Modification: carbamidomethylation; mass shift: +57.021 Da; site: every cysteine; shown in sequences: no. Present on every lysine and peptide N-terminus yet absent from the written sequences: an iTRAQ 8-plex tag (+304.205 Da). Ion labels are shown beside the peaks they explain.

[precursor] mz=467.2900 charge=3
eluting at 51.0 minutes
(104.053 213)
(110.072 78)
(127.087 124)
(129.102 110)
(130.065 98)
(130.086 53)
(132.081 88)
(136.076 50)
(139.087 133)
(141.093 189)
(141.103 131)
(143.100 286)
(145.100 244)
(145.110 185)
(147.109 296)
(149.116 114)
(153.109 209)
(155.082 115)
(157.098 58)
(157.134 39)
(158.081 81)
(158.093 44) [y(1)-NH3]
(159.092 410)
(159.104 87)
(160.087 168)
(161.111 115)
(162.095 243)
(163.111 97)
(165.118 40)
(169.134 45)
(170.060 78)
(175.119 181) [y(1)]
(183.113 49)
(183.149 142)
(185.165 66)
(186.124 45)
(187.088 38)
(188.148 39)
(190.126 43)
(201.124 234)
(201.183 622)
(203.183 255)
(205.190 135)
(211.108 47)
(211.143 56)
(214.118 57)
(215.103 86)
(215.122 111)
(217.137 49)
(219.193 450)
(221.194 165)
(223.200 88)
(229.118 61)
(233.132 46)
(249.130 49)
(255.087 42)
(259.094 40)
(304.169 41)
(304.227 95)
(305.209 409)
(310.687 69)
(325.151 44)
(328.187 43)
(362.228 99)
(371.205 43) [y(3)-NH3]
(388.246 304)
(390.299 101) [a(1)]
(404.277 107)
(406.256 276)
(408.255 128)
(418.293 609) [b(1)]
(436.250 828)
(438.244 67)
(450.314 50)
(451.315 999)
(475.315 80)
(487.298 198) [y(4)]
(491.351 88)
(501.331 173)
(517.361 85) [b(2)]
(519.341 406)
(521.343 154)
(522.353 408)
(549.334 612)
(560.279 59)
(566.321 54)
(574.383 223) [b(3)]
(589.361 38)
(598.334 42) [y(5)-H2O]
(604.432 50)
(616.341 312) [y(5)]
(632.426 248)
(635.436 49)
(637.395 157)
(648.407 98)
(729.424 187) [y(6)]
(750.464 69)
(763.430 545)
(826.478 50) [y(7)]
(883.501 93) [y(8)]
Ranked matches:
1) IVGPLEVNVR [0.90]
Mods: only the fixed ones | Molecular formula: C56[13C]7H110N17[15N]O17 | Precursor error: -1.4 ppm | Backbone bonds with an ion: 7 of 9 | Protein: Cartilage intermediate layer protein 1 (CILP, O75339) | Location: 960-969 | Species: Homo sapiens | Observed mass: 1398.848 Da | Order not fixed by the main ion series: V7-V9

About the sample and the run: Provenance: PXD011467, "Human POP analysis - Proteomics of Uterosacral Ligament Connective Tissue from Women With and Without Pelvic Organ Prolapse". The sample derives from Homo sapiens. The sample: material: uterosacral ligament connective tissue. Proteins were digested with trypsin. The data come from Q Exactive.